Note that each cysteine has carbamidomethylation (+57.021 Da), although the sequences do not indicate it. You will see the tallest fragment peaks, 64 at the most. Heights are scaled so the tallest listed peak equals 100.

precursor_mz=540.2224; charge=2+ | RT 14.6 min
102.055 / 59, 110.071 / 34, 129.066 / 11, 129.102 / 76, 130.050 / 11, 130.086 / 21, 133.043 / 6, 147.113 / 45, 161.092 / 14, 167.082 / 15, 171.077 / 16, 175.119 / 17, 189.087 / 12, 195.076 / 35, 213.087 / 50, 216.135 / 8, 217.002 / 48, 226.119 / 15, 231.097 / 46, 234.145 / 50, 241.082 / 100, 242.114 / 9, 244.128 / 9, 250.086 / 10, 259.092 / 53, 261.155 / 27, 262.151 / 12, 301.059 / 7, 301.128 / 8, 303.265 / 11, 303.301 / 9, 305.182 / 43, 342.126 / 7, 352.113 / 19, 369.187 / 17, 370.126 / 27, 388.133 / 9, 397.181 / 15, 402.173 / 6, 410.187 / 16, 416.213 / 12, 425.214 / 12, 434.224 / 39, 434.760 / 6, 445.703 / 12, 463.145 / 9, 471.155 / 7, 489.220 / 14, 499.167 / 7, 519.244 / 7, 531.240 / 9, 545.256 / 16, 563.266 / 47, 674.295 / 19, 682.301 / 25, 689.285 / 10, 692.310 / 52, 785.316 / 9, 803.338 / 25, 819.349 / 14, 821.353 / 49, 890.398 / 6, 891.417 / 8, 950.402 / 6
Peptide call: EEEEEEASK - 99%
Modified residues: none
Chemical formula: C42H66N10O23
Theoretical neutral mass: 1078.4302 Da
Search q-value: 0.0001
Source protein: Alpha-internexin (INA, Q16352)
Residues: 449-457
What each peak is:
- b2-H2O, 241.08
- y1-H2O, 129.10
- a1, 102.06
- b2, 259.09
- y6, 692.31
- y2, 234.15
- y7, 821.35
- y5, 563.27
- a2, 231.10
- y1, 147.11
- y3, 305.18
- y4, 434.22
- b3-H2O, 370.13
- y7-H2O, 803.34
- y1-NH3, 130.09
- y6-H2O, 674.30
- y5-H2O, 545.26
- y4-H2O, 416.21
- b3, 388.13
- y2-H2O, 216.14
- b4-H2O, 499.17
- y7-H2O++, 402.17
- y8, 950.40
Probable co-eluting peptide: TSAHYEENK, 2+, precursor 539.74. Ions: b2 189.09, y2 261.16, b4 397.18, y4 519.24, y5 682.30, b6 689.29, y7 890.40

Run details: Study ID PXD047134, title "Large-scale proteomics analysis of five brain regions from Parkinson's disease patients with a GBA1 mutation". Derived from Homo sapiens. Conditions of this sample: material: brain tissue; clinical group: idiopathic Parkinson's disease. Protease: trypsin. Peptides were fragmented with HCD and the spectra were recorded on Q Exactive HF.